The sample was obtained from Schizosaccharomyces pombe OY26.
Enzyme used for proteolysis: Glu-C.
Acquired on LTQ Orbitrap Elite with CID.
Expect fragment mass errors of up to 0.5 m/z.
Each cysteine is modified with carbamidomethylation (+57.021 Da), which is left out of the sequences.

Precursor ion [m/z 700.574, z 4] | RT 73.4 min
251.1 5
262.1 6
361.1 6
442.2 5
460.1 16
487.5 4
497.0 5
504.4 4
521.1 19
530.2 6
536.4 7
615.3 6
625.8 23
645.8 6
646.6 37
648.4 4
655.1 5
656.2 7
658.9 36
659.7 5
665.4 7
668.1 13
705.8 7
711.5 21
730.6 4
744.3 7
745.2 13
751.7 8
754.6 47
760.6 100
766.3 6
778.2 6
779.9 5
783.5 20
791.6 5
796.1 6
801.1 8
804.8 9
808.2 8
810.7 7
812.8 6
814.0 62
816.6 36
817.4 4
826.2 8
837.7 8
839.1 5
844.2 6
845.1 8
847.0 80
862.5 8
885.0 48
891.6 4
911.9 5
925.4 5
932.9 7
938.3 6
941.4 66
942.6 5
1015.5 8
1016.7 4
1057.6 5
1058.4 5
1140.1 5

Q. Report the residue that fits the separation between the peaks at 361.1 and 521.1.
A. Measured gap 160.0 versus residue mass 160.0: a match to cysteine (C) with carbamidomethylation.

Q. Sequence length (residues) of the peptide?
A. Residues: 26.

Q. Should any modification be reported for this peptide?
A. No, none.

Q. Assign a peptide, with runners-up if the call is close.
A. IHPGEHGSTFGGNPVACRVGTFCVNE (very strong, 99%)

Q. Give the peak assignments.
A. b2 (251.1), y2 (262.1), y3 (361.1), y4 (521.1), b18^3+ (625.8), b13^2+ (646.6), b19^3+ (658.9), y5 (668.1), b21^3+ (711.5), b15^2+ (744.3), y13^2+ (754.6), b22^3+ (760.6), b16^2+ (779.9), b23^3+ (814.0), y7 (826.2), b24^3+ (847.0), b25^3+ (885.0), y8 (925.4), b22^2+ (1140.1)

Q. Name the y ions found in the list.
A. y2, y3, y4, y5, y7, y8 and y13.

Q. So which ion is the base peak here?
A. That peak, m/z 760.6, is b22^3+: the first 22 residues (IHPGEHGSTFGGNPVACRVGTF), charge 3+.

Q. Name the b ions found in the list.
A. b2, b13, b15, b16, b18, b19, b21, b22, b23, b24 and b25.

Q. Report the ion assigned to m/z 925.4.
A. The peak at m/z 925.4 is assigned to y8, which represents the last 8 residues (VGTFCVNE), charge 1+.